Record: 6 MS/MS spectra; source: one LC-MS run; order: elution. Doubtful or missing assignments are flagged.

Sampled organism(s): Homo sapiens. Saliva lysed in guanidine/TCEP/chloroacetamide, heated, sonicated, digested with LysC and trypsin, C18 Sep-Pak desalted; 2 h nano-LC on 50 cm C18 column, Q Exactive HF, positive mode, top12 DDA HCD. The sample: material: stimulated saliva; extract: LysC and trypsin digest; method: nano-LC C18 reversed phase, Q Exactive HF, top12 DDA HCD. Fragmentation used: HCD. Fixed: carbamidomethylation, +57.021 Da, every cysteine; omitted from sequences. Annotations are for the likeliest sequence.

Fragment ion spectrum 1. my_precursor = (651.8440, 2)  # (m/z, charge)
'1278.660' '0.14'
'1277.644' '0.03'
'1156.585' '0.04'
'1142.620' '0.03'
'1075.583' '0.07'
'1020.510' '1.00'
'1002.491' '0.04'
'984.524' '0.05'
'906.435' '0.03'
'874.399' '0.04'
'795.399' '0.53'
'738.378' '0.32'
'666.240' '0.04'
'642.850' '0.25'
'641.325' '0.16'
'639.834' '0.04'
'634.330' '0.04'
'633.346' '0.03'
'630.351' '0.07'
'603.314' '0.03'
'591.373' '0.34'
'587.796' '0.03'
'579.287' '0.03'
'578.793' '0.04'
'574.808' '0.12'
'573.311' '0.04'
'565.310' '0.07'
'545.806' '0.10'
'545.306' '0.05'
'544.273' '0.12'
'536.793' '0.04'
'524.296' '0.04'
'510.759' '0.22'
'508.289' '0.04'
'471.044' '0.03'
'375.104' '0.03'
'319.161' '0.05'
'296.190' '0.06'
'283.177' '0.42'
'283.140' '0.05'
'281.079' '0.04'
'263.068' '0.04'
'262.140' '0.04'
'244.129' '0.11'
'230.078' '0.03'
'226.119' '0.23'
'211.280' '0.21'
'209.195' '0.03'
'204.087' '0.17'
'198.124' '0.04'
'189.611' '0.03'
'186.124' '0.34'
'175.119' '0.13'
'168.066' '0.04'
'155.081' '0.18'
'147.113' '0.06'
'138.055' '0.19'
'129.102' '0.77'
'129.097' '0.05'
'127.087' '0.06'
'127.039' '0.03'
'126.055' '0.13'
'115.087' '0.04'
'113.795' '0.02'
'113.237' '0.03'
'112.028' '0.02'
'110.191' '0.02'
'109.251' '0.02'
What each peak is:
| m/z | ion |
|---|---|
| 127.087 | a(2) |
| 129.102 | y(1)-H2O |
| 147.113 | y(1) |
| 155.081 | b(2) |
| 186.124 | int(GK) |
| 198.124 | int(PQ-CO) |
| 226.119 | int(PQ) |
| 244.129 | y(2)-H2O |
| 262.140 | y(2) |
| 283.140 | int(PQG) |
| 283.177 | b(3) |
| 319.161 | y(3) |
| 508.289 | b(5) |
| 510.759 | y(10) 2+ |
| 544.273 | y(5) |
| 565.310 | b(6) |
| 574.808 | y(11) 2+ |
| 578.793 | b(12) 2+ |
| 603.314 | y(12) 2+ |
| 641.325 | y(6) |
| 738.378 | y(7) |
| 795.399 | y(8) |
| 906.435 | y(9)-NH3 |
| 984.524 | b(10) |
| 1020.510 | y(10) |
| 1156.585 | b(12) |
Potential peptides:
1) PGKPQGPPPQGDK [secure]
Molecular formula: C57H91N17O18

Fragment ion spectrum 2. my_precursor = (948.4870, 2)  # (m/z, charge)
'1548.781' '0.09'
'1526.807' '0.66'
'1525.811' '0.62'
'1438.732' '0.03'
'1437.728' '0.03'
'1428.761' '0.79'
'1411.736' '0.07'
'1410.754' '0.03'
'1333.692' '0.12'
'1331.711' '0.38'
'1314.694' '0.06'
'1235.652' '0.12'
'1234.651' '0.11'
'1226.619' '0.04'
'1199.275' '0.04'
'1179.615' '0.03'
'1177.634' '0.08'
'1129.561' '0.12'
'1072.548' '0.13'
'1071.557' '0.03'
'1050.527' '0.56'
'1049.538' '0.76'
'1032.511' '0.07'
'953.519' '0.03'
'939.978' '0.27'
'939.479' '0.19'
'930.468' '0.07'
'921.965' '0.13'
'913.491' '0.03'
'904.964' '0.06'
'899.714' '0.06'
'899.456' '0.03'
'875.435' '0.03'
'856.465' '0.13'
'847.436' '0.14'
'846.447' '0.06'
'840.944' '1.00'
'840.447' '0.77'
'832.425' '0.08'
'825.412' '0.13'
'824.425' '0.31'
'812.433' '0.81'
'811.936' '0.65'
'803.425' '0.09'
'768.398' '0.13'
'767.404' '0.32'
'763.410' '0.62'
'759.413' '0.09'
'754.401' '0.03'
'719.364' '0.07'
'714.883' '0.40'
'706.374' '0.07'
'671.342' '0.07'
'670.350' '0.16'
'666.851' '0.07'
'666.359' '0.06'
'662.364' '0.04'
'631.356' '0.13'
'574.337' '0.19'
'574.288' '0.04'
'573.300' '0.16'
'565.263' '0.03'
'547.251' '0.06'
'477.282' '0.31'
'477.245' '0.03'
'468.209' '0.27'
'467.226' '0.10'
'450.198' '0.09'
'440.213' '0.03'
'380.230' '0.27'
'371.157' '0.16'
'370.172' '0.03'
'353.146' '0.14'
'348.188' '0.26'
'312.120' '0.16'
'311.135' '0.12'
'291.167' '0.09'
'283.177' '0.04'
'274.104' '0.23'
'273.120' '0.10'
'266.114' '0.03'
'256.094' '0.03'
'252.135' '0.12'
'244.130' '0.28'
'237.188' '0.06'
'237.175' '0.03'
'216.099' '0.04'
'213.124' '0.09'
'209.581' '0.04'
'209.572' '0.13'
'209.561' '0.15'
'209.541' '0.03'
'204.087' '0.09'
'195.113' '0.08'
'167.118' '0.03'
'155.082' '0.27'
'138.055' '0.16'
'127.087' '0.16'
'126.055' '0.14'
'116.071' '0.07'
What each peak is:
| m/z | ion |
|---|---|
| 127.087 | int(GP-CO) |
| 155.082 | int(GP) |
| 167.118 | int(PP-CO) |
| 195.113 | int(PP) |
| 252.135 | int(GPP) |
| 256.094 | b(3)-H2O |
| 274.104 | b(3) |
| 283.177 | int(PGK) |
| 291.167 | y(3) |
| 348.188 | y(4) |
| 353.146 | b(4)-H2O |
| 371.157 | b(4) |
| 380.230 | int(PPGK) |
| 440.213 | a(5) |
| 450.198 | b(5)-H2O |
| 468.209 | b(5) |
| 477.245 | int(PQGPP) |
| 477.282 | int(PPPGK) |
| 547.251 | b(6)-H2O |
| 565.263 | b(6) |
| 573.300 | y(6) |
| 574.337 | int(PPPPGK) |
| 666.359 | y(14) 2+ |
| 670.350 | y(7) |
| 706.374 | y(15)-NH3 2+ |
| 714.883 | y(15) 2+ |
| 754.401 | y(16)-H2O 2+ |
| 763.410 | y(16) 2+ |
| 767.404 | y(8) |
| 803.425 | y(17)-NH3 2+ |
| 811.936 | y(17) 2+ |
| 812.433 | y(17) 2+ 13C |
| 824.425 | y(9) |
| 840.447 | y(18) 2+ |
| 840.944 | y(18) 2+ 13C |
| 847.436 | b(9) |
| 875.435 | b(19) 2+ |
| 904.964 | y(19) 2+ |
| 939.479 | prec-H2O 2+ |
| 939.978 | prec-NH3 2+ |
| 1032.511 | y(11)-NH3 |
| 1049.538 | y(11) |
| 1072.548 | b(11) |
| 1129.561 | b(12) |
| 1177.634 | y(12) |
| 1226.619 | b(13) |
| 1234.651 | y(13) |
| 1235.652 | y(13) 13C |
| 1331.711 | y(14) |
| 1410.754 | y(15)-H2O |
| 1411.736 | y(15)-NH3 |
| 1428.761 | y(15) |
| 1525.811 | y(16) |
| 1526.807 | y(16) 13C |
| 1548.781 | b(16) |
Potential peptides:
1) SQ[Deamidated]GPPPPGKPQGPPPQGGSK [secure]
Molecular formula: C83H130N24O27

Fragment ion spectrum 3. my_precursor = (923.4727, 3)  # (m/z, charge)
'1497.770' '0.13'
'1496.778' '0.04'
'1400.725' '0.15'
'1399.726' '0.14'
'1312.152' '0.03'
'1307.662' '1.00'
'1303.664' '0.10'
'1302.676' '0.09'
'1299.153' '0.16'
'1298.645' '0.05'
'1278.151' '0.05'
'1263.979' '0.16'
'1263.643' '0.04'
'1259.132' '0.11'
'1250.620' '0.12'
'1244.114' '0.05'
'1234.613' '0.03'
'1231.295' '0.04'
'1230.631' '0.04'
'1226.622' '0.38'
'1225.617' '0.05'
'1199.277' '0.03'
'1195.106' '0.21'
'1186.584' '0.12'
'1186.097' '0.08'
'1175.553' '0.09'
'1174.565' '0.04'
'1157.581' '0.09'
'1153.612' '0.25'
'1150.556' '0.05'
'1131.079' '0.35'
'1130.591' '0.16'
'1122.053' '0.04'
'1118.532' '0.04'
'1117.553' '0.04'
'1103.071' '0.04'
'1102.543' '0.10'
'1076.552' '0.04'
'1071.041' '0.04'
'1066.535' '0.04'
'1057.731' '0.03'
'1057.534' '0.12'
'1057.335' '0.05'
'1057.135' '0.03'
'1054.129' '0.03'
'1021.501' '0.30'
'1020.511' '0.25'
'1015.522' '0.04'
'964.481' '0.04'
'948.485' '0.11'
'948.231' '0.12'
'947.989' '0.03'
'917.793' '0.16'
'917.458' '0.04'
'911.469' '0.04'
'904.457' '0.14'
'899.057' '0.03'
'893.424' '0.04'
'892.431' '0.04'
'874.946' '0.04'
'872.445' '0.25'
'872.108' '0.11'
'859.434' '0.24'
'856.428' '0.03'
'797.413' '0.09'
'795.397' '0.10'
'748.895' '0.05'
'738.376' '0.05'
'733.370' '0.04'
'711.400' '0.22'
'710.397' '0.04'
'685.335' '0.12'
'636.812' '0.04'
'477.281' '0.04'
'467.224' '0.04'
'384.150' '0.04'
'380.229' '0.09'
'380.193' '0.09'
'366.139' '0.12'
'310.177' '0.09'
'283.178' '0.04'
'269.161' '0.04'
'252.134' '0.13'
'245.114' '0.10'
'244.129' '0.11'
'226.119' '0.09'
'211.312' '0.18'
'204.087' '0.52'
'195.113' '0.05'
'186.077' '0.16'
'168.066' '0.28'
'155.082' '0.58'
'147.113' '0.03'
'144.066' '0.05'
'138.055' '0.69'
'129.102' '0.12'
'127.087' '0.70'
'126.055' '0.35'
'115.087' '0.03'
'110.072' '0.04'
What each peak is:
| m/z | ion |
|---|---|
| 127.087 | a(2) |
| 129.102 | y(1)-H2O |
| 147.113 | y(1) |
| 155.082 | b(2) |
| 195.113 | int(PP) |
| 226.119 | int(PQ) |
| 244.129 | y(2)-H2O |
| 245.114 | y(2)-NH3 |
| 252.134 | b(3) |
| 283.178 | int(PGK) |
| 380.193 | b(4) |
| 380.229 | int(PPGK) |
| 477.281 | int(PPPGK) |
| 636.812 | b(13) 2+ |
| 685.335 | b(14) 2+ |
| 738.376 | y(7) |
| 748.895 | y(15) 2+ |
| 795.397 | y(8) |
| 797.413 | y(16) 2+ |
| 872.108 | y(26) 3+ |
| 872.445 | y(26) 3+ 13C |
| 874.946 | b(18) 2+ |
| 893.424 | b(9) |
| 904.457 | y(27) 3+ |
| 917.458 | prec-H2O 3+ |
| 917.793 | prec-NH3 3+ |
| 1020.511 | y(10) |
| 1118.532 | b(11) |
| 1130.591 | y(11)-H2O |
| 1131.079 | y(23) 2+ |
| 1175.553 | b(12) |
| 1186.097 | y(24)-H2O 2+ |
| 1186.584 | y(24)-NH3 2+ |
| 1195.106 | y(24) 2+ |
| 1225.617 | b(25) 2+ |
| 1250.620 | y(25)-NH3 2+ |
| 1259.132 | y(25) 2+ |
| 1298.645 | y(26)-H2O 2+ |
| 1299.153 | y(26)-NH3 2+ |
| 1302.676 | y(13) |
| 1307.662 | y(26) 2+ |
| 1399.726 | y(14) |
| 1400.725 | y(14) 13C |
| 1496.778 | y(15) |
Potential peptides:
1) GPPQQGGN[Deamidated]RPQGPPPPGKPQGPPPQGDK [favoured]
2) GPPQQGGNRPQ[Deamidated]GPPPPGKPQGPPPQGDK [outside chance]
3) GPPQQ[Deamidated]GGNRPQGPPPPGKPQGPPPQGDK [outside chance]
These differ only in where the modification sits.

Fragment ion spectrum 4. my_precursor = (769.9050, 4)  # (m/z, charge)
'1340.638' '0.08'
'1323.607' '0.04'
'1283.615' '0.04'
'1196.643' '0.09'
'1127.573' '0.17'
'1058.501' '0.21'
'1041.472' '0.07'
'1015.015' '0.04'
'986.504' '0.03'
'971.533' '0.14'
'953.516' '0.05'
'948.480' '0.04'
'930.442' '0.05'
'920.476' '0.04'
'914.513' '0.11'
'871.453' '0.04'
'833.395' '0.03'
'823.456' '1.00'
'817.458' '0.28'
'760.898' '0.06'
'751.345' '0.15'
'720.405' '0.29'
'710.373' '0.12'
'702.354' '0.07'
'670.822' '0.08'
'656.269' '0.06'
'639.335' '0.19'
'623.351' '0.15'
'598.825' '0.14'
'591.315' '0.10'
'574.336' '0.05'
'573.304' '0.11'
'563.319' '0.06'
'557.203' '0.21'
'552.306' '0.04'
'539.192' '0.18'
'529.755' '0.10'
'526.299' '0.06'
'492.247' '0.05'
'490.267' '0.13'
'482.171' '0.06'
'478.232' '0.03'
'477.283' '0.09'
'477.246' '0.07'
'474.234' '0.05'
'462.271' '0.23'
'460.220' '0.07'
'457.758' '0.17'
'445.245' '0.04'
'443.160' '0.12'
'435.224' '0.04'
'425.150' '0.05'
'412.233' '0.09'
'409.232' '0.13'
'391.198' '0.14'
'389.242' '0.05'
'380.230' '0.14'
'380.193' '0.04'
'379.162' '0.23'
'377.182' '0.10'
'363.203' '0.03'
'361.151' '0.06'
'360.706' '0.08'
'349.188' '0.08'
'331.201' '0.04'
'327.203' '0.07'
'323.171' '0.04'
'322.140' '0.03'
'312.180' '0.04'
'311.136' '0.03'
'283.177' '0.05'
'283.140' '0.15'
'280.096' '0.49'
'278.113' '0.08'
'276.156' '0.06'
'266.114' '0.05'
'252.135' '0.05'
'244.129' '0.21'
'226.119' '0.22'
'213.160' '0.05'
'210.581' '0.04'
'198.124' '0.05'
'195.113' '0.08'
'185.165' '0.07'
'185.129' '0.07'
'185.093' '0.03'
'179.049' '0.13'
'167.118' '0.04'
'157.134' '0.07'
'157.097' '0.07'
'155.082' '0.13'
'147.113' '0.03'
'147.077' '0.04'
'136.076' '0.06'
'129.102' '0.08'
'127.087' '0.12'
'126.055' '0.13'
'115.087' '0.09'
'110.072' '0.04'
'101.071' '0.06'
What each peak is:
| m/z | ion |
|---|---|
| 101.071 | imm Q |
| 147.077 | y(1) |
| 226.119 | y(2)-H2O |
| 244.129 | y(2) |
| 252.135 | int(PPG) |
| 283.140 | int(PQG) |
| 283.177 | int(PGK) |
| 312.180 | y(6) 2+ |
| 323.171 | int(PPQ) |
| 349.188 | int(GPPP) |
| 360.706 | y(7) 2+ |
| 380.193 | int(PQGP) |
| 380.230 | int(PPGK) |
| 409.232 | y(8) 2+ |
| 412.233 | int(ARSP) |
| 457.758 | y(9) 2+ |
| 477.246 | int(PQGPP) |
| 477.283 | int(PPGKP) |
| 526.299 | y(5) |
| 574.336 | int(PPPPGK) |
| 598.825 | y(12) 2+ |
| 623.351 | y(6) |
| 720.405 | y(7) |
| 817.458 | y(8) |
| 914.513 | y(9) |
| 971.533 | y(10) |
| 986.504 | y(20) 2+ |
| 1015.015 | y(21) 2+ |
| 1127.573 | y(23) 2+ |
| 1196.643 | y(12) |
Potential peptides:
1) [Acetyl]-SARSPPGKPQGPPPQGGNQPQGPPPPPGKPQ [probable]
Molecular formula: C135H210N42O41

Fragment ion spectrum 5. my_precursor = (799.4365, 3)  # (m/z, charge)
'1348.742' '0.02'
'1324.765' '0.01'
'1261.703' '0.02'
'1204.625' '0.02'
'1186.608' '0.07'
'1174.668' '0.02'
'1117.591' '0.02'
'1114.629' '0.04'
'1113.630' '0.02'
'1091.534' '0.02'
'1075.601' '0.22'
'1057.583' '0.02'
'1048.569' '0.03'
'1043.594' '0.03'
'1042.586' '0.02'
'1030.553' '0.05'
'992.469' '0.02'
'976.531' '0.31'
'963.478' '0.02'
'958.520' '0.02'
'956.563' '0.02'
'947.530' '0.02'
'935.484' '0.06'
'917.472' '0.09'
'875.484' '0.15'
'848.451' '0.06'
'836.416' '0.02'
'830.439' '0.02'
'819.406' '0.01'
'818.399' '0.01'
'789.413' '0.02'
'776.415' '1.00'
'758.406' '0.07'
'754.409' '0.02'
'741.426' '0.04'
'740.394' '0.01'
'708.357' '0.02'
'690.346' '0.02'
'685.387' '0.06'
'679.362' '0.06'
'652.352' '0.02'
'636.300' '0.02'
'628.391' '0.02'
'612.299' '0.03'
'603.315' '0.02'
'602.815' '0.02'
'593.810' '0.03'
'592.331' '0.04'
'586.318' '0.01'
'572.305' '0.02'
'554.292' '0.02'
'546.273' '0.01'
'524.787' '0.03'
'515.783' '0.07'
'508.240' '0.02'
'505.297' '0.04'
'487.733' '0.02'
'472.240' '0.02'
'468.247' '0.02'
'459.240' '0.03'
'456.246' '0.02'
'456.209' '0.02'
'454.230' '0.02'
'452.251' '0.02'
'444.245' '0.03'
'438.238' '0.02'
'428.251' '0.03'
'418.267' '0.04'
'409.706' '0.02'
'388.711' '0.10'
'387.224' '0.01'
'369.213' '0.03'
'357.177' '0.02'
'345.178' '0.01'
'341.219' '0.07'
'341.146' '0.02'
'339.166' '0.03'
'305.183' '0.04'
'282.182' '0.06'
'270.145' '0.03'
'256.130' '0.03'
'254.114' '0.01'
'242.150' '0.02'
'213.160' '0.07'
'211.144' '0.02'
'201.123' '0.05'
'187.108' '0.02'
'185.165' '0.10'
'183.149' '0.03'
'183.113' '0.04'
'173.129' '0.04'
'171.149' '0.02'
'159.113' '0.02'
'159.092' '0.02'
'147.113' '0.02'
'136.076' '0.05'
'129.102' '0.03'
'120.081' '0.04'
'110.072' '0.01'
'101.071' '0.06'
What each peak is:
| m/z | ion |
|---|---|
| 101.071 | imm Q |
| 129.102 | y(1)-H2O |
| 136.076 | imm Y |
| 147.113 | y(1) |
| 159.113 | int(SV-CO) |
| 185.165 | a(2) |
| 187.108 | int(SV) |
| 201.123 | y(4)-NH3 2+ |
| 213.160 | b(2) |
| 242.150 | int(LQ) |
| 305.183 | y(3) |
| 341.219 | b(3) |
| 345.178 | int(SSGL) |
| 387.224 | int(LSSV) |
| 388.711 | y(8) 2+ |
| 418.267 | y(4) |
| 428.251 | b(4) |
| 472.240 | int(PSSSL) |
| 505.297 | y(5) |
| 554.292 | b(6)-H2O |
| 572.305 | b(6) |
| 592.331 | y(6) |
| 679.362 | y(7) |
| 685.387 | b(7) |
| 758.406 | y(8)-H2O |
| 776.415 | y(8) |
| 830.439 | b(8)-H2O |
| 848.451 | b(8) |
| 875.484 | y(9) |
| 917.472 | b(9)-H2O |
| 935.484 | b(9) |
| 958.520 | y(10)-H2O |
| 976.531 | y(10) |
| 1030.553 | b(10)-H2O |
| 1048.569 | b(10) |
| 1057.583 | y(11)-H2O |
| 1075.601 | y(11) |
| 1117.591 | b(11)-H2O |
| 1174.668 | y(12) |
| 1204.625 | b(12)-H2O |
| 1261.703 | y(13) |
| 1348.742 | y(14) |
Potential peptides:
1) VLQSSGLYSLSSVVTVPSSSLGTK [secure]
Molecular formula: C105H178N26O37

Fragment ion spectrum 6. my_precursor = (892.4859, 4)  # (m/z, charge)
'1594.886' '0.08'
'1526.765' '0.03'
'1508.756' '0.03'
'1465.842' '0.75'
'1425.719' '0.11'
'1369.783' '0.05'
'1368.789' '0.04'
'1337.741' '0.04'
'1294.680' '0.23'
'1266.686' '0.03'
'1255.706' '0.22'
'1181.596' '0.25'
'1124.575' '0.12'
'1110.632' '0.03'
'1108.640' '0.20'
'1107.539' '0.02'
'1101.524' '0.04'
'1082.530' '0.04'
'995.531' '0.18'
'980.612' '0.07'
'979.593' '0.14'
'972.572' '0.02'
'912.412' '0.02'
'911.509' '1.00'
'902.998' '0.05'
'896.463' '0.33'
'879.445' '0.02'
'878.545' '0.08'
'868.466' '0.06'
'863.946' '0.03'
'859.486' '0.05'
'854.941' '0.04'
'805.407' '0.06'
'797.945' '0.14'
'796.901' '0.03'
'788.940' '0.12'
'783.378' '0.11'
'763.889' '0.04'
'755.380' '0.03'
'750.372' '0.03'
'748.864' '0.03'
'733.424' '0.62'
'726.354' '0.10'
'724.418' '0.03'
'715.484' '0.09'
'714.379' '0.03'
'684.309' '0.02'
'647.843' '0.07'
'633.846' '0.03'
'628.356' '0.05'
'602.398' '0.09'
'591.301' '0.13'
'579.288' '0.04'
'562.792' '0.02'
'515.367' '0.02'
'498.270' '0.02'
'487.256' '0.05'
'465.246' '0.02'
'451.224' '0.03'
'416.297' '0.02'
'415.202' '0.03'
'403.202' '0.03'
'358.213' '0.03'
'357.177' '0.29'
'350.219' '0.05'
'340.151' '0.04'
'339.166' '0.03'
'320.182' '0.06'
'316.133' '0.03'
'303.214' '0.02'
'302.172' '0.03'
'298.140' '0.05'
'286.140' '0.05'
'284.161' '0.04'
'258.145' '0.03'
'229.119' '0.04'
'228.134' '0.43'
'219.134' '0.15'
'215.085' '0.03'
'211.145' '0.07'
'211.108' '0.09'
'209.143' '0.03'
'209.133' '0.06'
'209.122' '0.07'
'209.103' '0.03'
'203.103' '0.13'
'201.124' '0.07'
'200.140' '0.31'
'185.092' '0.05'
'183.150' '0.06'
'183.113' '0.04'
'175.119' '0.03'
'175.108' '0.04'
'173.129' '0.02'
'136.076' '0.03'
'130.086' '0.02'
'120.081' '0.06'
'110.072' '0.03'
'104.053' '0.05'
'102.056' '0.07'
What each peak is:
| m/z | ion |
|---|---|
| 102.056 | imm E |
| 120.081 | imm F |
| 130.086 | y(1)-NH3 |
| 136.076 | imm Y |
| 173.129 | int(LS-CO) |
| 175.108 | int(TT-CO) |
| 183.113 | int(LS-H2O) |
| 183.150 | int(PL-CO) |
| 185.092 | int(TT-H2O) |
| 200.140 | y(3)-NH3 2+ |
| 201.124 | int(LS) |
| 203.103 | int(TT) |
| 211.145 | int(PL) |
| 228.134 | int(NL) |
| 303.214 | y(2) |
| 339.166 | int(NLE-H2O) |
| 357.177 | int(NLE) |
| 358.213 | int(PLF) |
| 416.297 | y(3) |
| 487.256 | int(EPLF) |
| 498.270 | int(LQQQ) |
| 515.367 | y(4) |
| 602.398 | y(5) |
| 628.356 | y(10) 2+ |
| 715.484 | y(6) |
| 724.418 | y(12)-H2O 2+ |
| 733.424 | y(12) 2+ |
| 788.940 | y(13)-H2O 2+ |
| 797.945 | y(13) 2+ |
| 878.545 | y(7) |
| 902.998 | y(15)-NH3 2+ |
| 911.509 | b(7) |
| 979.593 | y(8) |
| 1108.640 | y(9) |
| 1255.706 | y(10) |
| 1294.680 | b(22) 2+ |
| 1368.789 | y(11) |
| 1369.783 | y(11) 13C |
| 1465.842 | y(12) |
| 1594.886 | y(13) |
Potential peptides:
1) KWNLLQQQTTTTSSKNLEPLFETYLSVLRK [probable]
Molecular formula: C161H260N42O49